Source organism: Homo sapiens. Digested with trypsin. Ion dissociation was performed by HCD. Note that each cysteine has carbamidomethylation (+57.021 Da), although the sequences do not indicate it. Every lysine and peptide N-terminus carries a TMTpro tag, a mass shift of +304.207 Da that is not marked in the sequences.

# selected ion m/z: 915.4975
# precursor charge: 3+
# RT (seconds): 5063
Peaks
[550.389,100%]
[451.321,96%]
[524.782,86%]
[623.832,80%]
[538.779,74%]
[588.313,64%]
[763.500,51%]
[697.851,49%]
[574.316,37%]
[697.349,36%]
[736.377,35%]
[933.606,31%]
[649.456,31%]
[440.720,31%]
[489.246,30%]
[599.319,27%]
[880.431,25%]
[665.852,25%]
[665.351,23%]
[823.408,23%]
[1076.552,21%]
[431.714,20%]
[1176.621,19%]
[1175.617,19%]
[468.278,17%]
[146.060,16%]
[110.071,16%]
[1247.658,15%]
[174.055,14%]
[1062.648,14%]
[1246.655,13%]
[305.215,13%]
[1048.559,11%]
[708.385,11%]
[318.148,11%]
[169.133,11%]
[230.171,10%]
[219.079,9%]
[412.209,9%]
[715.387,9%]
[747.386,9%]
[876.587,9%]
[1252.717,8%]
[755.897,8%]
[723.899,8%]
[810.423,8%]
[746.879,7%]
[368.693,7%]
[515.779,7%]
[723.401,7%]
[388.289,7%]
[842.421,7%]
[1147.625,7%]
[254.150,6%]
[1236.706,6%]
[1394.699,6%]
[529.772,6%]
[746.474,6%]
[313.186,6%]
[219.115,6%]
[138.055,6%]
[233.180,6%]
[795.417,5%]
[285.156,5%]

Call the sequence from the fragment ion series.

Converting the precursor at m/z 915.4975 (3+) to neutral mass gives 2743.471 Da.

y series, reading in from the C-terminus, initial value water plus a proton (19.018):
y1 451.321: +432.303 = K(+304.21)
y2 550.389: +99.068 = V
y3 649.456: +99.067 = V
y4 763.500: +114.044 = N
y5 876.587: +113.087 = L/I
y6 933.606: +57.019 = G
y7 1062.648: +129.042 = E
y8 1252.717: +190.069 = W(+3.99)
Delta (MH+ - last y): 1491.76 = unidentified residues

From a start of one proton (1.007), the b ions read from the N-terminal end:
b1 468.278: +467.271 = Y with the terminal +304.21
b2 599.319: +131.041 = M
b3 736.377: +137.058 = H
b4 823.408: +87.031 = S
b5 880.431: +57.023 = G
b7 1076.552: +196.121 = a gap, perhaps P + V
b8 1175.617: +99.065 = V
b9 1246.655: +71.038 = A

The complement of y 1252.717 lies 246.11 from b 1246.655: a gap, perhaps M(+15.99) + V

From these steps alone: YMHSG{196.121}VA{246.11}W[Trp->Kynurenin]EGLNVVK. Mass does not tell L from I, so L stands for either.

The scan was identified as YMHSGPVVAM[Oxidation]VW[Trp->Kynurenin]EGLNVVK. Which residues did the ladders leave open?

PV accounts for the 196.121 gap (calc. 196.121).
M[Oxidation]V accounts for the 246.11 gap (calc. 246.104).
Total: 2743.469 Da calculated, 2743.471 Da from the precursor.

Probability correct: 90%
Peak identities:
110.071: immonium H
219.079: int AM[Oxidation]
254.150: int GPV
285.156: int GLN
305.215: cleaved tag
313.186: int NVV
318.148: int VAM[Oxidation]
368.693: b3++
412.209: b4++
431.714: b5-H2O++
440.720: b5++
451.321: y1+
468.278: b1+
489.246: b6++
529.772: b7-H2O++
538.779: b7++
550.389: y2+
588.313: b8++
599.319: b2+
623.832: b9++
649.456: y3+
697.349: b10++
697.851: b10++ 13C
708.385: a3+
736.377: b3+
746.474: y4-NH3+
746.879: b11++
747.386: b11++ 13C
763.500: y4+
795.417: a4+
823.408: b4+
876.587: y5+
880.431: b5+
933.606: y6+
1048.559: a7+
1062.648: y7+
1076.552: b7+
1147.625: a8+
1175.617: b8+
1176.621: b8+ 13C
1246.655: b9+
1247.658: b9+ 13C
1252.717: y8+